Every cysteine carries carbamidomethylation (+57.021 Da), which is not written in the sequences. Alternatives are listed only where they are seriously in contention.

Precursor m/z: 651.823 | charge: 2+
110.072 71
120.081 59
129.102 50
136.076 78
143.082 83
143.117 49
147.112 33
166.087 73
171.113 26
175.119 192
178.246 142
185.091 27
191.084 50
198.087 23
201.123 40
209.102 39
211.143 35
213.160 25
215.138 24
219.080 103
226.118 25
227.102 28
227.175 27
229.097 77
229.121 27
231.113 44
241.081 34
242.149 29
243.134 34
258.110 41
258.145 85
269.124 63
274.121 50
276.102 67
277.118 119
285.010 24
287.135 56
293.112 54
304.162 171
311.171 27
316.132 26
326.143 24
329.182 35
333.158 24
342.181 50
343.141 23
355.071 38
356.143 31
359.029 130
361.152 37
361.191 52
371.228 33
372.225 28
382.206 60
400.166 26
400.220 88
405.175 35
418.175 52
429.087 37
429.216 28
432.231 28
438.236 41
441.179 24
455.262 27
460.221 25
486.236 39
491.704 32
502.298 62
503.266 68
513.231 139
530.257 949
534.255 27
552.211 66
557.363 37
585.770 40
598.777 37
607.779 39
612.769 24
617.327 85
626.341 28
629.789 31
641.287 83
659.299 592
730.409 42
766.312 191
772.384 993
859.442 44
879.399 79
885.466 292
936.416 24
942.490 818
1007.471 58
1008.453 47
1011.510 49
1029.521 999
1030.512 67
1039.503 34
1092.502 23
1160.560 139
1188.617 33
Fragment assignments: [(175.119, "y1"), (304.162, "y2"), (530.257, "y4"), (659.299, "y5"), (772.384, "y6"), (885.466, "y7"), (942.490, "y8"), (1029.521, "y9"), (1160.560, "y10"), (143.082, "b2"), (274.121, "b3"), (361.152, "b4"), (418.175, "b5"), (287.135, "y2-NH3"), (513.231, "y4-NH3"), (641.287, "y5-H2O"), (1011.510, "y9-H2O"), (343.141, "b4-H2O"), (400.166, "b5-H2O"), (333.158, "a4"), (143.117, "int(GL-CO)"), (171.113, "int(GL)"), (191.084, "int(MS-CO)"), (215.138, "int(LE-CO)"), (219.080, "int(MS)"), (227.102, "int(EP)"), (227.175, "int(LL)"), (243.134, "int(LE)"), (258.145, "int(SGL)"), (276.102, "int(MSG)"), (356.143, "int(EPE)"), (371.228, "int(SGLL)")]
Top candidate: AAMSGLLEPEER
Conf.: very strong
Modifications: none
Explained intensity: 66%
Bond coverage: 9 of 11
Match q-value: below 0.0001
Measured neutral mass: 1301.631 Da

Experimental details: The sample under study is from Moorella thermoacetica ATCC 39073. Conditions of this sample: strain: ATCC 39073. Proteins were digested with trypsin. Instrument: Orbitrap Fusion Lumos (fragmentation by HCD).